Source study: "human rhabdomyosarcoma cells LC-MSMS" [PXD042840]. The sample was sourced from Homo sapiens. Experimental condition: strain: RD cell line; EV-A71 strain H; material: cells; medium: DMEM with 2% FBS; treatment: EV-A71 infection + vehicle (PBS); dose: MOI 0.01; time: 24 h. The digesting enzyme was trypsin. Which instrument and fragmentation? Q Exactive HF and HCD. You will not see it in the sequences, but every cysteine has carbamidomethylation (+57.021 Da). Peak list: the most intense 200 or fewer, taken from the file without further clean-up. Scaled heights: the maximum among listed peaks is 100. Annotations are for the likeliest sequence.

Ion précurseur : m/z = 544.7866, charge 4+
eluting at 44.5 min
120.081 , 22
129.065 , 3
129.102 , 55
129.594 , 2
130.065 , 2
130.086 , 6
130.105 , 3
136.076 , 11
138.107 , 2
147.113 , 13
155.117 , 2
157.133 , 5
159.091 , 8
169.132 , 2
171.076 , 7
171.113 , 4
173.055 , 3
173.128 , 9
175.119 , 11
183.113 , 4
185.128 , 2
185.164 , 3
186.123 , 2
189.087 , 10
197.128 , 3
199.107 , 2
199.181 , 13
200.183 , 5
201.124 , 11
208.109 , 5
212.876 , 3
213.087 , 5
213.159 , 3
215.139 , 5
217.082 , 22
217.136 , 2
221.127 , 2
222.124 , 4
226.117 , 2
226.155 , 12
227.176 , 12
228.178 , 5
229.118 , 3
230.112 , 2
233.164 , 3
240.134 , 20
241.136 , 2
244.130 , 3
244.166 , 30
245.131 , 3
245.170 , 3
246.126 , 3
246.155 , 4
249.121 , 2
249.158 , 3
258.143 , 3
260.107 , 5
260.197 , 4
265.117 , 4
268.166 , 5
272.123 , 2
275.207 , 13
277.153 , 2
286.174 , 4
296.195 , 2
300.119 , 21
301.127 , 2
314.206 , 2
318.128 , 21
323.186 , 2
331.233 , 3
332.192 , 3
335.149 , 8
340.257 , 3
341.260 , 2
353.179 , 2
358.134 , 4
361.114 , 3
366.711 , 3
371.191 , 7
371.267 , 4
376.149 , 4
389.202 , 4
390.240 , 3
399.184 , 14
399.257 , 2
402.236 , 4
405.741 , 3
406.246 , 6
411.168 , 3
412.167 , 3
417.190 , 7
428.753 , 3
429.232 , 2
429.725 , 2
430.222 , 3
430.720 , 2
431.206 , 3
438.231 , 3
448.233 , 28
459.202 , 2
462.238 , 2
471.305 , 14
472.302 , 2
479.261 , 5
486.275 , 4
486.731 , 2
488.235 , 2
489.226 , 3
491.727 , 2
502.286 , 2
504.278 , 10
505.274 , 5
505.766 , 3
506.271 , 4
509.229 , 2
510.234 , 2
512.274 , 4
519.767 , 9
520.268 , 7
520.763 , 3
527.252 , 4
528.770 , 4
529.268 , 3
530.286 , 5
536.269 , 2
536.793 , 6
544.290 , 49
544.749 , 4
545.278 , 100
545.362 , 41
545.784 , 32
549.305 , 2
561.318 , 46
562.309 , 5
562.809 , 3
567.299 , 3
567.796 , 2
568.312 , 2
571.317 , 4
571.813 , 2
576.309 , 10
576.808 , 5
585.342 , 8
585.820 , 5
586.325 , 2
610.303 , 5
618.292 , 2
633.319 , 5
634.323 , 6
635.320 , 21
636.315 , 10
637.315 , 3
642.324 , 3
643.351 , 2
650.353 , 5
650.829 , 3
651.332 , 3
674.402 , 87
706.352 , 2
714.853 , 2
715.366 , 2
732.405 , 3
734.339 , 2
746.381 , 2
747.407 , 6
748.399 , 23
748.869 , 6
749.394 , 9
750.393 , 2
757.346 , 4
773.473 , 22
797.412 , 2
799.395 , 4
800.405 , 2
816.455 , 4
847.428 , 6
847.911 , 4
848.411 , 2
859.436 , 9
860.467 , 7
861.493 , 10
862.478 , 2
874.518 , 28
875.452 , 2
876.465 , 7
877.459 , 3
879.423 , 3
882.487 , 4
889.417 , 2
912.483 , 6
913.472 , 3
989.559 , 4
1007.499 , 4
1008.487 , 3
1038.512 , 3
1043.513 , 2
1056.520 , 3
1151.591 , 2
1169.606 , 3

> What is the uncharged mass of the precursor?
2175.117 Da, found by subtracting 1.00728 from the m/z and multiplying the difference by 4.

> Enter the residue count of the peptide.
18 residues in total.

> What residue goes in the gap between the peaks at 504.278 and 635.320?
The peaks are 131.042 apart, matching methionine (M) with residue mass 131.040.

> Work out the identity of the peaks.
147.11 (y1) | 275.21 (y2) | 138.11 (y2++) | 390.24 (y3) | 504.28 (y4) | 635.32 (y5) | 748.40 (y6) | 876.47 (y7) | 1007.50 (y8) | 642.32 (y10++) | 847.43 (y14++) | 258.14 (b2) | 1056.52 (b9) | 528.77 (b9++) | 1169.61 (b10) | 650.83 (b11++) | 714.85 (b12++) | 129.10 (y1-H2O) | 130.09 (y1-NH3) | 129.59 (y2-NH3++) | 486.28 (y4-H2O) | 244.13 (y4-NH3++) | 618.29 (y5-NH3) | 859.44 (y7-NH3) | 429.73 (y7-H2O++) | 430.22 (y7-NH3++) | 633.32 (y10-H2O++) | 240.13 (b2-H2O) | 332.19 (b6-H2O++) | 875.45 (b8-H2O) | 438.23 (b8-H2O++) | 1038.51 (b9-H2O) | 519.77 (b9-H2O++) | 1151.59 (b10-H2O) | 576.31 (b10-H2O++) | 706.35 (b12-NH3++) | 136.08 (immonium Y) | 241.14 (b2-H2O 13C) | 430.72 (y7-NH3++ 13C) | 520.27 (b9-H2O++ 13C) | 529.27 (b9++ 13C) | 576.81 (b10-H2O++ 13C) | 651.33 (b11++ 13C)

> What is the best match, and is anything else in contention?
EKPKPTPDYLMQLMNDKK (secure, 99%)

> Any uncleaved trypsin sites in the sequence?
1, located after K17.

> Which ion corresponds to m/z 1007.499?
The ion observed at m/z 1007.499 is y8. It represents the last 8 residues (MQLMNDKK), charge 1+.

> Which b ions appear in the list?
b2, b9, b10, b11 and b12.

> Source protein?
KH domain-containing RNA-binding protein QKI (QKI, Q96PU8), residues 9 to 26.